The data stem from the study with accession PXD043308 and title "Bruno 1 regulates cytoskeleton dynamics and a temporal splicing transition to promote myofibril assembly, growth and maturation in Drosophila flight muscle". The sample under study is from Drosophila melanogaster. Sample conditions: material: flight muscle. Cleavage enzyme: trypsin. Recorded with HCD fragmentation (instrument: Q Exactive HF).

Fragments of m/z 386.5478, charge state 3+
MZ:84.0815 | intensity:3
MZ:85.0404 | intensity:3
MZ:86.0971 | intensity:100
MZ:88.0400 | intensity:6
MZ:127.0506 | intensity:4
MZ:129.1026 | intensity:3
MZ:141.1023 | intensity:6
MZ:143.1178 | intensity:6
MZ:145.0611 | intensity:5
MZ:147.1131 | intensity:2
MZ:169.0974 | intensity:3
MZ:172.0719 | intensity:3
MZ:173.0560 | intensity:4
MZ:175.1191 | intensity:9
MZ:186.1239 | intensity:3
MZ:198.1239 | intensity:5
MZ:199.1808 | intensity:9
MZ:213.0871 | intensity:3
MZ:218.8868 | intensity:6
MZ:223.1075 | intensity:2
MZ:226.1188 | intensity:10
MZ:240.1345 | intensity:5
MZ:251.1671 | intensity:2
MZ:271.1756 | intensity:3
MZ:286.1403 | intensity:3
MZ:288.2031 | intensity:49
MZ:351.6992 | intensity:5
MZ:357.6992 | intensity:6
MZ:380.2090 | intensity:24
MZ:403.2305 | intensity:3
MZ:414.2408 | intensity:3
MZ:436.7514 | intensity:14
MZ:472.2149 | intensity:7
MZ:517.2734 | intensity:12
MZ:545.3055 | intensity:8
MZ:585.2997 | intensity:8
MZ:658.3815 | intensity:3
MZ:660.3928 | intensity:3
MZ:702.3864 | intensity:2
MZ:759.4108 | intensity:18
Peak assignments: 86.0971 -> imm. L/I, 88.0400 -> a1, 145.0611 -> a2, 173.0560 -> b2, 175.1191 -> y1, 271.1756 -> y2-17, 286.1403 -> b3, 288.2031 -> y2, 351.6992 -> y5(2+), 380.2090 -> y6(2+), 403.2305 -> y3, 436.7514 -> y7(2+), 472.2149 -> int(GK[Carbamidomethyl]ND), 517.2734 -> y4, 702.3864 -> y5, 759.4108 -> y6
Possible identities:
- DGIIGK[Carbamidomethyl]NDLR (high, 90%)
Modifications: carbamidomethylation on K6 | Elemental formula: C48H84N16O17 | Monoisotopic mass: 1156.6200 Da | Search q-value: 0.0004 | Neutral mass: 1156.622 Da | Residues the ladder does not order: D1-G2